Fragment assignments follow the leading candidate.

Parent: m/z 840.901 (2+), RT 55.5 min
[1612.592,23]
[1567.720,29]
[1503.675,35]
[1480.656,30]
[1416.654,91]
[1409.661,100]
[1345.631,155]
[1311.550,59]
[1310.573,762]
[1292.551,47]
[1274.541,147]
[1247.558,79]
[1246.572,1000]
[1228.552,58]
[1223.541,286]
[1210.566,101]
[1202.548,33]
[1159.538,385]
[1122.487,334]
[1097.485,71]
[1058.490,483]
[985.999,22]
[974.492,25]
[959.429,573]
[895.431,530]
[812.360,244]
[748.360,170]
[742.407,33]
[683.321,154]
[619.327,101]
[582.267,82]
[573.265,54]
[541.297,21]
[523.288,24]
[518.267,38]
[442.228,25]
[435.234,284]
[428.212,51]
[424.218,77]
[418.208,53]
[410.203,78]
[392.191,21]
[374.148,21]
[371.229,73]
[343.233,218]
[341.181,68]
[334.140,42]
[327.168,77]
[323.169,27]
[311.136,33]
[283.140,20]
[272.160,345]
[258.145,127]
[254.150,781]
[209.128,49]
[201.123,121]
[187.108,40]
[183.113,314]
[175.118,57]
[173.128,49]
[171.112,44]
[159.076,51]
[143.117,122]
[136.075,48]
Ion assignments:
m/z 175.118: y1
m/z 435.234: y3
m/z 582.267: y4
m/z 683.321: y5
m/z 812.360: y6
m/z 959.429: y7
m/z 1122.487: y8
m/z 1223.541: y9
m/z 1310.573: y10
m/z 1567.720: y13
m/z 201.123: b2
m/z 272.160: b3
m/z 371.229: b4
m/z 1246.572: b11
m/z 418.208: y3-17
m/z 748.360: y6-64
m/z 895.431: y7-64
m/z 1058.490: y8-64
m/z 1159.538: y9-64
m/z 1292.551: y10-18
m/z 183.113: b2-18
m/z 254.150: b3-18
m/z 541.297: b6-18
m/z 1228.552: b11-18
m/z 173.128: a2
m/z 343.233: a4
m/z 143.117: int. AV-28
m/z 159.076: int. SA
m/z 171.112: int. AV
m/z 187.108: int. VS
m/z 258.145: int. SAV
m/z 136.075: imm. Y
Interpretation: ISAVSTYFETM(ox)PYR
Confidence in the match: very high, 99%
Elemental formula: C76H113N17O24S
Cleavages seen: 12 of 13
Species: Sordaria macrospora
Stretches of unproven order: P12-Y13

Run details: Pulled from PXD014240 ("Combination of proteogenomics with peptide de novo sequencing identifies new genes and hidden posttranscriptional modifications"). The material is from Sordaria macrospora. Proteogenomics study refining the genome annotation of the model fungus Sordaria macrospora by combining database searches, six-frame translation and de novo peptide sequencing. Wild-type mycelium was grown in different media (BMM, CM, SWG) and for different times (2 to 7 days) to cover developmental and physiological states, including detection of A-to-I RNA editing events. Experimental condition: strain: R19027 (wild type); genotype: wild type; genome: PRJNA391581; material: mycelium; time: 7 days; medium: BMM liquid medium; method: trypsin digestion, pH 8. Digestion was done with trypsin.